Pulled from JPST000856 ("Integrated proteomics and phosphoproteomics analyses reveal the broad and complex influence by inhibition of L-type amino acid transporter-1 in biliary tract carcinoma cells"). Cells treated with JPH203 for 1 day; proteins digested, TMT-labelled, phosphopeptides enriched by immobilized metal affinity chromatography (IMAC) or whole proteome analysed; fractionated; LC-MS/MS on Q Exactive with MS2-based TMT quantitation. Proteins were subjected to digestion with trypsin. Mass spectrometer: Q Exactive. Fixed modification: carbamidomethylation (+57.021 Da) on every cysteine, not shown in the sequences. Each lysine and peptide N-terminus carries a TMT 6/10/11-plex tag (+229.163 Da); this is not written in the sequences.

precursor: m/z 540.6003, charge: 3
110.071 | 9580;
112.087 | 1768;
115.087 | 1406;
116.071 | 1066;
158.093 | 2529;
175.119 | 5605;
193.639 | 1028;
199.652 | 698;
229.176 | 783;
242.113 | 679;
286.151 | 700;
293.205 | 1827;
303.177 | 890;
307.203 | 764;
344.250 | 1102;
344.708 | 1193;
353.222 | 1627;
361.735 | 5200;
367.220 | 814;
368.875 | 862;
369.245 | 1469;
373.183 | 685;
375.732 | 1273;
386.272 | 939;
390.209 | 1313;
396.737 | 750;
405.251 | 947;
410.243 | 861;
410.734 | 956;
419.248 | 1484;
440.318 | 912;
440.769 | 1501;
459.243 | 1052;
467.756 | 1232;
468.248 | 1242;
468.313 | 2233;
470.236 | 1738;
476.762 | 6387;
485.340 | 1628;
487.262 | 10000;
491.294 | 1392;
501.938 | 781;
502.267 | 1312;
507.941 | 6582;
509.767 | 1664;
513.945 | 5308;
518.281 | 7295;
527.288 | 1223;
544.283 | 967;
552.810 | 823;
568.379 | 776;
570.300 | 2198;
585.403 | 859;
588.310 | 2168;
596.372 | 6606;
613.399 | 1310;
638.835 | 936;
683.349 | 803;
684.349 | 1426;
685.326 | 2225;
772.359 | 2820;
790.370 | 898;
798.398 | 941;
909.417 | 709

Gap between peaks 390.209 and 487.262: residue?
It works out to 97.053, which fits proline (P) (residue mass 97.053).

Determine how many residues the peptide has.
Number of residues: 12.

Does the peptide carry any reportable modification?
Yes, list phosphorylation on T7.

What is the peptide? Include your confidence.
RVQHSDT[Phospho]PSGAR
ID confidence: fairly high
Competing matches: -

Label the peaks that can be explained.
  175.119 y1
  303.177 y3
  390.209 y4
  487.262 y5
  386.272 b1
  193.639 b1²⁺
  485.340 b2
  613.399 b3
  307.203 b3²⁺
  375.732 b4²⁺
  419.248 b5²⁺
  476.762 b6²⁺
  158.093 y1-NH3
  286.151 y3-NH3
  373.183 y4-NH3
  470.236 y5-NH3
  570.300 y6-H3PO4
  685.326 y7-H3PO4
  772.359 y8-H3PO4
  909.417 y9-H3PO4
  468.313 b2-NH3
  596.372 b3-NH3
  367.220 b4-NH3²⁺
  410.243 b5-H2O²⁺
  410.734 b5-NH3²⁺
  467.756 b6-H2O²⁺
  468.248 b6-NH3²⁺
  518.281 b7-H3PO4²⁺
  638.835 b10-H3PO4²⁺
  585.403 a3
  507.941 precursor-H3PO4³⁺
  242.113 int(PSG)
  110.071 immonium H
  112.087 immonium R-NH3